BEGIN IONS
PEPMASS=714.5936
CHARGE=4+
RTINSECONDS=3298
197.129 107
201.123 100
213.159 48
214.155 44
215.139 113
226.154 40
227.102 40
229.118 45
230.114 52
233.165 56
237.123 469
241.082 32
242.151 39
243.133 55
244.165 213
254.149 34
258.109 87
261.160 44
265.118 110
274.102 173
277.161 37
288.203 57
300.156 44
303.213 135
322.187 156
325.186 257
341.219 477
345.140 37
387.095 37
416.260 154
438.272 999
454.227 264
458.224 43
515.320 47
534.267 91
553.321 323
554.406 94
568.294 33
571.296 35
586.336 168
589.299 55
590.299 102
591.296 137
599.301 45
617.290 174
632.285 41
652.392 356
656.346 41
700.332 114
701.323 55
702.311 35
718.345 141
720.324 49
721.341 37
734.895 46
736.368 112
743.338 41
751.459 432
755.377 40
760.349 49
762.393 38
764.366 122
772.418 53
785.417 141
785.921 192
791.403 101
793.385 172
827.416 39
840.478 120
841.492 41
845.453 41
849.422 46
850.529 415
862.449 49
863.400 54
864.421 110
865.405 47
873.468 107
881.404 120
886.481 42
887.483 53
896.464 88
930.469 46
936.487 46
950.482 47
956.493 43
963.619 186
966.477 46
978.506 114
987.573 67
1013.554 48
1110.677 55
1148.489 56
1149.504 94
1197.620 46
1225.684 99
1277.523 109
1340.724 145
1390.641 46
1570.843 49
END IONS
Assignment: TYPVQEYFLEDC[Carbamidomethyl]IQM[Oxidation]THFVPPPK
Certainty: 0.90
Also possible: none
Modifications: carbamidomethylation on C12 and oxidation on M15 | Molecular formula: C132H191N29O38S2 | Precursor error: +3.7 ppm | Intensity explained: 38% | Cleavages seen: 9 of 22 | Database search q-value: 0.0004 | Measured neutral mass: 2854.345 Da
Annotation:
| m/z | ion |
|---|---|
| 226.154 | y2-H2O |
| 237.123 | a2 |
| 244.165 | y2 |
| 265.118 | b2 |
| 325.186 | PVQ internal |
| 341.219 | y3 |
| 438.272 | y4 |
| 454.227 | PVQE internal |
| 571.296 | b5-H2O |
| 589.299 | b5 |
| 590.299 | y10-H2O²⁺ |
| 599.301 | y10²⁺ |
| 617.290 | PVQEY internal |
| 700.332 | b6-H2O |
| 701.323 | b6-NH3 |
| 718.345 | b6 |
| 764.366 | PVQEYF internal |
| 793.385 | y13²⁺ |
| 863.400 | b7-H2O |
| 864.421 | y21³⁺ |
| 881.404 | b7 |
| 1197.620 | y10 |

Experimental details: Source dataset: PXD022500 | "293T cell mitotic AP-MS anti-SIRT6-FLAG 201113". Species sampled: Homo sapiens. The proteins underwent trypsin digestion. Acquisition details: instrument Q Exactive HF, fragmentation HCD.